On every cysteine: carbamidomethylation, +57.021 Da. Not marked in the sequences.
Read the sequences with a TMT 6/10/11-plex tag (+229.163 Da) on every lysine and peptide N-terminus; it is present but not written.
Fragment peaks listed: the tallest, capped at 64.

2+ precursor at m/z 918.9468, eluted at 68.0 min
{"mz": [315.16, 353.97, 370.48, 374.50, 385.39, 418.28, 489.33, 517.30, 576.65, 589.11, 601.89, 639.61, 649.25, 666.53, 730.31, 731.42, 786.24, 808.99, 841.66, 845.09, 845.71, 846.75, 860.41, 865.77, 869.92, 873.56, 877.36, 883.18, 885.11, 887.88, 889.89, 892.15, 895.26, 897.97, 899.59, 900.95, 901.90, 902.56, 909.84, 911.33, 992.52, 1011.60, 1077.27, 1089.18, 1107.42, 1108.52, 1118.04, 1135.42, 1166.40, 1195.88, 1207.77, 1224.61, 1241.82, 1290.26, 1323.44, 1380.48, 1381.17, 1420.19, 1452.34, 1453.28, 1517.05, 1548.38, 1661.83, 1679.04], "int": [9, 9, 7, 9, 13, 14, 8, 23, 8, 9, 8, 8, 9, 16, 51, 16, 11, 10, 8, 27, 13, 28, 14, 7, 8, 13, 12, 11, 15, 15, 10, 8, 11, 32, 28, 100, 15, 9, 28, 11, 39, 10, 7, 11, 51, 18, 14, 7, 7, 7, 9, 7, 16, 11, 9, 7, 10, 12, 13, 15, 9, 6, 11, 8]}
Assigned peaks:
mz,ion
385.39,y3 +LPR
730.31,y6 +SEE
418.28,b2 +TS
517.30,b3 +V
877.36,b6 +MTQ
992.52,b7 +D
1107.42,b8 +D
1323.44,b10 +SE
860.41,b6-17
489.33,a3
1166.40,a9
909.84,precursor-18(2+)
1108.52,b8 iso1
Top candidate: TSVMTQDDSEELPR - 99%
Elemental formula: C72[13C]4H126N19[15N]O30S
Theoretical neutral mass: 1835.8774 Da
Precursor mass error: +0.9 ppm
Backbone bonds with an ion: 7 of 13
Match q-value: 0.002
Protein: Nuclear pore complex protein Nup107 (Nup107, Q8BH74)
Residues: 468-481
Taxon: Mus musculus
Observed mass: 1835.879 Da

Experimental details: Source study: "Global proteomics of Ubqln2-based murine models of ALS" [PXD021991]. Species in the dataset: Homo sapiens and Mus musculus. Experimental condition: material: hippocampus; tmt channels: Ubqln2 knockout and wild type littermates mixed; method: TMT10-plex SPS-MS3, Orbitrap Fusion; fraction: 6. Proteins were digested with trypsin. Method used for fragmentation: CID. Fragment tolerance: 0.5 m/z.